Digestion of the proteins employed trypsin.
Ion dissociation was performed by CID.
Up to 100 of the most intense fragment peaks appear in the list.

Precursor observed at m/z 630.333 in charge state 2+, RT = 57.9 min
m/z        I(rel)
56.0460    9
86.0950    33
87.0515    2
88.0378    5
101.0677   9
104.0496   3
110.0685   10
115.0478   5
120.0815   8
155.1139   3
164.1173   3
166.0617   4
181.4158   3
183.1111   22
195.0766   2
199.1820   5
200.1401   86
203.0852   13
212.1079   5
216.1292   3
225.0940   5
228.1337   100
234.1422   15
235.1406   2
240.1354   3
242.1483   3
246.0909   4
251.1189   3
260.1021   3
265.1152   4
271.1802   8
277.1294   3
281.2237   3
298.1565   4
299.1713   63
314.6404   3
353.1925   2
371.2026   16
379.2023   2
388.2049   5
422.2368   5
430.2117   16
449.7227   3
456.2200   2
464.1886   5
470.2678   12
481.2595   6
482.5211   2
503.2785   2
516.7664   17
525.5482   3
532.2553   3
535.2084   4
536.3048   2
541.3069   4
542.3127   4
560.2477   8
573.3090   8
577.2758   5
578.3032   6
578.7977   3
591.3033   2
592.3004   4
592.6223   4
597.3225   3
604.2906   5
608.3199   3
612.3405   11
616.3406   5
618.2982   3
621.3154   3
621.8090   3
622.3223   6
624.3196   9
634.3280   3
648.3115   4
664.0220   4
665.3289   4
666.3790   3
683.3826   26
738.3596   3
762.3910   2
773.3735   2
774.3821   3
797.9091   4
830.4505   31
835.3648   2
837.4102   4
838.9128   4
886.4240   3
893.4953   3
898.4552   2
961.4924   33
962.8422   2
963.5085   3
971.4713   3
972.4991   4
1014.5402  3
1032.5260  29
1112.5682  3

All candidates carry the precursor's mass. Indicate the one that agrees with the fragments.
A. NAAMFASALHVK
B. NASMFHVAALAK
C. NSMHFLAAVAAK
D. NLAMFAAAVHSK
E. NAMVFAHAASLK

Answer: D
Matched b and y ions stand at 1 for A, 1 for B, 2 for C, 16 for D and 1 for E.

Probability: 99%
Matched peaks: 86.0950 is imm L/I | 110.0685 is imm H | 120.0815 is imm F | 200.1401 is a2 | 203.0852 is int. AM | 228.1337 is b2 | 234.1422 is y2 | 242.1483 is int. AAV | 271.1802 is a3 | 299.1713 is b3 | 353.1925 is y3-H2O | 371.2026 is y3 | 430.2117 is b4 | 470.2678 is y4 | 516.7664 is y10²⁺ | 541.3069 is y5 | 560.2477 is b5-NH3 | 573.3090 is y11²⁺ | 577.2758 is b5 | 612.3405 is y6 | 621.3154 is precursor-H2O²⁺ | 621.8090 is precursor-NH3²⁺ | 648.3115 is b6 | 683.3826 is y7 | 773.3735 is b8-NH3 | 830.4505 is y8 | 961.4924 is y9 | 1032.5260 is y10